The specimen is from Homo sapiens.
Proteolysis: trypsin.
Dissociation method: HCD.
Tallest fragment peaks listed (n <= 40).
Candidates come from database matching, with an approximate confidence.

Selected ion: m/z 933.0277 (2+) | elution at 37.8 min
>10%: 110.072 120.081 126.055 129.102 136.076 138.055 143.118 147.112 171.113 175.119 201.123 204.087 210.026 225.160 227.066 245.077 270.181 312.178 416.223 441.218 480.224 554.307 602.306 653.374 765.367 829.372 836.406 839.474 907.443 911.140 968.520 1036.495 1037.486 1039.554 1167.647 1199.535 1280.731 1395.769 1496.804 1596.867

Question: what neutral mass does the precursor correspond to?
M = (m/z − 1.00728) × 2 = 1864.041 Da.

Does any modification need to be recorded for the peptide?
No, nothing to report.

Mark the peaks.
175.119 y1; 312.178 y2; 441.218 y3; 554.307 y4; 653.374 y5; 839.474 y7; 968.520 y8; 1039.554 y9; 1167.647 y10; 1280.731 y11; 1395.769 y12; 1496.804 y13; 171.113 b2; 270.181 b3; 143.118 a2; 201.123 internal-VT; 110.072 H immonium

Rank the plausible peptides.
GLVVTDLKAESVVLEHR
Assignment confidence: 0.99
Other contenders: none close

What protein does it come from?
Chitinase domain-containing protein 1 (CHID1, Q9BWS9), residues 49 to 65.

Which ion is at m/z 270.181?
The peak at m/z 270.181 is the ion b3, which here means the first 3 residues (GLV), charge 1+.

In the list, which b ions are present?
b2 and b3.

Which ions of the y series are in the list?
y1, y2, y3, y4, y5, y7, y8, y9, y10, y11, y12 and y13.